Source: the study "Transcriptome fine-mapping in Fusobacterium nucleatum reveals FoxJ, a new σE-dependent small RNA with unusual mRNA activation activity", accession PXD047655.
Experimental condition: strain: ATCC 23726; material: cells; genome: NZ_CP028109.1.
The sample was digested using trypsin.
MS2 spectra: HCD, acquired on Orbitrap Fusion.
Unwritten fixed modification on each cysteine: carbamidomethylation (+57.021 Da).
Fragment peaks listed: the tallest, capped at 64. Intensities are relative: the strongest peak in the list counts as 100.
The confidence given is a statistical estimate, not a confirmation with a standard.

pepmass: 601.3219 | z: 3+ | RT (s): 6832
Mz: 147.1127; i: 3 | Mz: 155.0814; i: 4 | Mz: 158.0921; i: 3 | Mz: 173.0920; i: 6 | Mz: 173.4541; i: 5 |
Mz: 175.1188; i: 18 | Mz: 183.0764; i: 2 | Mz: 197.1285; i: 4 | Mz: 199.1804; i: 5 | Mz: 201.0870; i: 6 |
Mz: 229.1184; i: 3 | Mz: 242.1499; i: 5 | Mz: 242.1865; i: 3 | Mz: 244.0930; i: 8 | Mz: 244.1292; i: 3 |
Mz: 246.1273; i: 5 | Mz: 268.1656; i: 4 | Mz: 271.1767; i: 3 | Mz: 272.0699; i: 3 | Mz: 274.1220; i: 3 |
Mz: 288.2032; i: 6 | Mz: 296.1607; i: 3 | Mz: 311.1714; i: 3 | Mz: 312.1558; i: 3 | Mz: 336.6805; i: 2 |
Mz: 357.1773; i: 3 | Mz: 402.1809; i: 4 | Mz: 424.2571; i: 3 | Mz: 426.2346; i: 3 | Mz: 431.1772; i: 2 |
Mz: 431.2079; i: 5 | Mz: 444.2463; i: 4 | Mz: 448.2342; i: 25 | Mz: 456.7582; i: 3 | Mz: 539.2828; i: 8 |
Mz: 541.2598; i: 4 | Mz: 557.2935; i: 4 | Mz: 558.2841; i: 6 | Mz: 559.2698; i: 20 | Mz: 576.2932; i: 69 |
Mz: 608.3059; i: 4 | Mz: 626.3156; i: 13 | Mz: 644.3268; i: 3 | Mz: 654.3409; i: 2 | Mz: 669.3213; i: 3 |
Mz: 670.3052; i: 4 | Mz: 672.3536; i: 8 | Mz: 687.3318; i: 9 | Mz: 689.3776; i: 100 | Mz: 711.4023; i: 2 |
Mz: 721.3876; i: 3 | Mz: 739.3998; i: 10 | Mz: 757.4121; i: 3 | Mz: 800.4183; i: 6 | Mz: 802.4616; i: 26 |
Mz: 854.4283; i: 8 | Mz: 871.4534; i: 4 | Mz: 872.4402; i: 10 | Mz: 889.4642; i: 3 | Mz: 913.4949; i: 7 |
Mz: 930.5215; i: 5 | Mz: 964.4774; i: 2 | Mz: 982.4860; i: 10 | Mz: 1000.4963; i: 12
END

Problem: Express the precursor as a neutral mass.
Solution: (m/z − 1.00728) × 3 = 1800.944 Da.

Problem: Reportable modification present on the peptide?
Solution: Negative.

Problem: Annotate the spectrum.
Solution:
- 175.1188: y1
- 288.2032: y2
- 448.2342: y3
- 576.2932: y4
- 689.3776: y5
- 802.4616: y6
- 930.5215: y7
- 201.0870: b2
- 557.2935: b5
- 644.3268: b6
- 757.4121: b7
- 872.4402: b8
- 1000.4963: b9
- 158.0921: y1-NH3
- 271.1767: y2-NH3
- 431.2079: y3-NH3
- 558.2841: y4-H2O
- 559.2698: y4-NH3
- 672.3536: y5-NH3
- 336.6805: y5-NH3²⁺
- 913.4949: y7-NH3
- 183.0764: b2-H2O
- 296.1607: b3-H2O
- 424.2571: b4-H2O
- 539.2828: b5-H2O
- 626.3156: b6-H2O
- 739.3998: b7-H2O
- 854.4283: b8-H2O
- 982.4860: b9-H2O
- 173.0920: a2
- 229.1184: internal LD
- 242.1499: internal QI
- 242.1865: internal IK
- 244.0930: internal DQ
- 244.1292: internal KD
- 246.1273: internal CI-CO
- 274.1220: internal CI
- 357.1773: internal LDQ
- 402.1809: internal LQC
- 431.1772: internal DSLD
- 444.2463: internal IKDS

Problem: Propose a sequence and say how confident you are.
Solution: EAIKDSLDQILQCIR
Reliability: confident

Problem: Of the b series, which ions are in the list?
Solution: b2, b5, b6, b7, b8 and b9.

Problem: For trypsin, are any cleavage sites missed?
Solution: Uncut after K4; total 1.

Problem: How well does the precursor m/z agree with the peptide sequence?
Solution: Theory gives m/z 601.3207; the error is then +1.9 ppm.